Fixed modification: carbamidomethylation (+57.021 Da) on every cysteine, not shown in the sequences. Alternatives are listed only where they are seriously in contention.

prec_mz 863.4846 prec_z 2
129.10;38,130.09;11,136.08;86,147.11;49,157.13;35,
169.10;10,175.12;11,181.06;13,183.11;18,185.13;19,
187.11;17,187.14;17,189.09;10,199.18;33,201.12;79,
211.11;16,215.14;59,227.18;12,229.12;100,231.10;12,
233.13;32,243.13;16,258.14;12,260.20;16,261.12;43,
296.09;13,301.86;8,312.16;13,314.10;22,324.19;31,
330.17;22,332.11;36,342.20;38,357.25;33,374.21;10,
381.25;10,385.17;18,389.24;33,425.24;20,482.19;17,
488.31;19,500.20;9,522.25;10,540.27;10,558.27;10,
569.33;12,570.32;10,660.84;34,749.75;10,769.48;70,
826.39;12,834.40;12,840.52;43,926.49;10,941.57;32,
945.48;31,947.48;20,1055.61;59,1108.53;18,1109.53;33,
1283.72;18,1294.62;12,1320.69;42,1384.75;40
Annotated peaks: 147.11 y1 +K, 389.24 y3 +IE, 488.31 y4 +V, 769.48 y7 +PAI, 840.52 y8 +A, 941.57 y9 +T, 1055.61 y10 +N, 1283.72 y12 +DI, 1384.75 y13 +T, 229.12 b2 +EV, 342.20 b3 +L, 558.27 b5 +TD, 129.10 y1-H2O, 130.09 y1-NH3, 258.14 y2-H2O, 211.11 b2-H2O, 324.19 b3-H2O, 425.24 b4-H2O, 540.27 b5-H2O, 1320.69 b13-NH3, 201.12 a2, 157.13 int(AI-CO), 169.10 int(AP), 185.13 int(AI), 187.14 int(LT-CO), 215.14 int(LT), 243.13 int(IE), 312.16 int(LTD-H2O), 330.17 int(LTD), 381.25 int(PAIV)
Assignment: EVLTDINTAPAIVIEK
Reliability: 0.99
Intensity explained: 58%
Bond coverage: 11 of 15
Neutral mass: 1724.955 Da

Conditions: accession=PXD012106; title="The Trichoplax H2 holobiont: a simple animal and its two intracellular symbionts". The biological material was derived from Trichoplax sp. H2. Protein digestion was performed with trypsin. These are HCD spectra acquired on Q Exactive.